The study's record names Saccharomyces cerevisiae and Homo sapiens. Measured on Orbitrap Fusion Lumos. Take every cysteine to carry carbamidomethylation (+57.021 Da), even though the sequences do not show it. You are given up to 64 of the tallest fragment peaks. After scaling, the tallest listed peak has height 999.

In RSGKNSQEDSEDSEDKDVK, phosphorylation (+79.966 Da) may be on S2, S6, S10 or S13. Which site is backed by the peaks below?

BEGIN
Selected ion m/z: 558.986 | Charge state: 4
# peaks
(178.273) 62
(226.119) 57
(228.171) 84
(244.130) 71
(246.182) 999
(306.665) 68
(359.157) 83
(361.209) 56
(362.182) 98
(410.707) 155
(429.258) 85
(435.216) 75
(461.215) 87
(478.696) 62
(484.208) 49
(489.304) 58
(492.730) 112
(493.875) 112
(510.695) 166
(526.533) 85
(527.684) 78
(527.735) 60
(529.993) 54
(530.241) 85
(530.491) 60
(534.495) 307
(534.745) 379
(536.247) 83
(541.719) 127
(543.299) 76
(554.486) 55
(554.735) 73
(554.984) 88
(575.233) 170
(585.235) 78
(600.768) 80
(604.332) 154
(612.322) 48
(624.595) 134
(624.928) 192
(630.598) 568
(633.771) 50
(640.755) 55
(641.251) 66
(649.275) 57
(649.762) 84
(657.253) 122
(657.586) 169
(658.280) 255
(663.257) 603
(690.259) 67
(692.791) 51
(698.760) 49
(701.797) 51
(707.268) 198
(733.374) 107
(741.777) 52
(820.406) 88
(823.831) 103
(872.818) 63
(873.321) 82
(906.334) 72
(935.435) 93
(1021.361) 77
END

A modification at S6 accounts for b4 at 429.258 and b5 at 543.299, whereas one at S2 does not. Placement on S6 fits b8(2+) at 484.208, b9(2+) at 541.719 and y11(2+) at 633.771; placement on S10 does not. On the basis of y7(2+) at 410.707, b9(2+) at 541.719 and b12(2+) at 707.268, the site that fits is S6, not S13. The peptide is RSGKNS[Phospho]QEDSEDSEDKDVK; the site is S6.

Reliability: 95%
Marked peaks:
mz,ion
228.171,y2-H2O
244.130,int DK
246.182,y2
306.665,b6-H3PO4(2+)
359.157,int DKD
361.209,y3
410.707,y7(2+)
429.258,b4
435.216,b8-H3PO4(2+)
484.208,b8(2+)
489.304,y4
492.730,b9-H3PO4(2+)
534.495,precursor-H3PO4(4+)
534.745,precursor-H3PO4(4+) M+1
536.247,b10-H3PO4(2+)
541.719,b9(2+)
543.299,b5
554.486,precursor-H2O(4+)
554.735,precursor-NH3(4+)
554.984,precursor-NH3(4+) M+1
585.235,b10(2+)
600.768,b11-H3PO4(2+)
604.332,y5
612.322,b6-H3PO4
633.771,y11(2+)
640.755,b11-H2O(2+)
641.251,b11-H2O(2+) M+1
649.762,b11(2+)
658.280,b12-H3PO4(2+)
663.257,b17(3+)
698.760,b12-NH3(2+)
701.797,b13-H3PO4(2+)
707.268,b12(2+)
733.374,y6
741.777,b13-H2O(2+)
820.406,y7
823.831,b15-H3PO4(2+)
872.818,b15(2+)
873.321,b15(2+) M+1
935.435,y8